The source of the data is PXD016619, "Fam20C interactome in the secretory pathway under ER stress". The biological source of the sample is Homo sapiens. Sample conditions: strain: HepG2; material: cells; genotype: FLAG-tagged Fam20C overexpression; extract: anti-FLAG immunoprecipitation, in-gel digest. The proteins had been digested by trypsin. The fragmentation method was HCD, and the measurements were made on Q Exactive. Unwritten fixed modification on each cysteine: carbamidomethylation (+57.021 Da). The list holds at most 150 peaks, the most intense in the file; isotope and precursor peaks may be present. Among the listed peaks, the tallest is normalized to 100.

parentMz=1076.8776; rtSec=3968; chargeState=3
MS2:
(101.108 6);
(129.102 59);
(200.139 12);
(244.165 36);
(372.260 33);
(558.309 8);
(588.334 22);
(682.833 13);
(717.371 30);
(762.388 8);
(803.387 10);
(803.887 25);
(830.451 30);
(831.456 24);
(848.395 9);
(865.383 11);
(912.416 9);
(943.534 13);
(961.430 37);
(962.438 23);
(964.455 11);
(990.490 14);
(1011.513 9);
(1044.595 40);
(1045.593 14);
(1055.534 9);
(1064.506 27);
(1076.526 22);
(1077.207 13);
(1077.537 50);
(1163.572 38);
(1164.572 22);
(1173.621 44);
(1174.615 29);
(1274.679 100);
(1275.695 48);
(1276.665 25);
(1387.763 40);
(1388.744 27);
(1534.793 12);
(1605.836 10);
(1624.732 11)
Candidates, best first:
  KAPGFGGFGSSAVSGGSTAAM[Oxidation]ITETIIETDKPK: 99%
Mods: oxidation on M21 | Chemical formula: C140H226N36O49S | Calculated mass: 3227.6020 Da | Intensity explained: 70% | Backbone bonds with an ion: 18 of 32 | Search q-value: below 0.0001 | Organism: Homo sapiens
Peak identities: 244.165 y(2)+ | 372.260 y(3)+ | 588.334 y(5)+ | 717.371 y(6)+ | 830.451 y(7)+ | 943.534 y(8)+ | 1044.595 y(9)+ | 1173.621 y(10)+ | 1274.679 y(11)+ | 1387.763 y(12)+ | 1534.793 y(13)+ | 1605.836 y(14)+ | 200.139 b(2)+ | 558.309 b(6)+ | 762.388 b(8)+ | 1064.506 b(12)+ | 1163.572 b(13)+ | 682.833 b(16)++ | 129.102 y(1)-H2O+ | 803.387 b(19)-H2O++ | 803.887 b(19)-NH3++ | 912.416 b(21)-H2O++ | 101.108 a(1)+ | 1055.534 precursor-CH4SO+++ | 831.456 y(7)+ iso1 | 1045.593 y(9)+ iso1 | 1164.572 b(13)+ iso1 | 1174.615 y(10)+ iso1